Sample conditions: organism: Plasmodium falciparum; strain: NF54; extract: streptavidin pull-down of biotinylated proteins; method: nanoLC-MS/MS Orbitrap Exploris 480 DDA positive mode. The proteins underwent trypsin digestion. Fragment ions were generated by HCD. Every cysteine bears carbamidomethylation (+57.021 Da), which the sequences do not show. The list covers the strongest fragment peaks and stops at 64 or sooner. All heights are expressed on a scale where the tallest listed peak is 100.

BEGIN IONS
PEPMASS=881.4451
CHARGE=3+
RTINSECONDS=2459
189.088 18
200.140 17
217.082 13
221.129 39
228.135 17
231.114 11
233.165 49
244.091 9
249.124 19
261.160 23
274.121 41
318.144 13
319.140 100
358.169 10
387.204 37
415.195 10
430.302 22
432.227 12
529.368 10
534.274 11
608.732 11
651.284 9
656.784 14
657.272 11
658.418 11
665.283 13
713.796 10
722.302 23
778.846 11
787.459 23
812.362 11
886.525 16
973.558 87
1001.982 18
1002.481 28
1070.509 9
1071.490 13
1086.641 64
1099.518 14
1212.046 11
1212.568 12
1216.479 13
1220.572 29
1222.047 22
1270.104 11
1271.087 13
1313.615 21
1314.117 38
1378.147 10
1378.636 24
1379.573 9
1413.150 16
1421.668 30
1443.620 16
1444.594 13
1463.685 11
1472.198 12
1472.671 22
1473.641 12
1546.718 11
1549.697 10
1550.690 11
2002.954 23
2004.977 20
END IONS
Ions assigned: 430.302 -> y4 | 529.368 -> y5 | 658.418 -> y6 | 787.459 -> y7 | 886.525 -> y8 | 973.558 -> y9 | 1086.641 -> y10 | 1216.479 -> b9 | 608.732 -> b9^2 | 665.283 -> b10^2 | 1443.620 -> b11 | 722.302 -> b11^2 | 778.846 -> b12^2 | 713.796 -> b11-NH3^2
Sequences that fit:
* MPCYDKYEEINILSVEEVGLLK (0.90)
Formula: C118H188N26O38S2
Monoisotopic mass: 2641.3019 Da
Mass error: +4.4 ppm
Matched intensity: 25%
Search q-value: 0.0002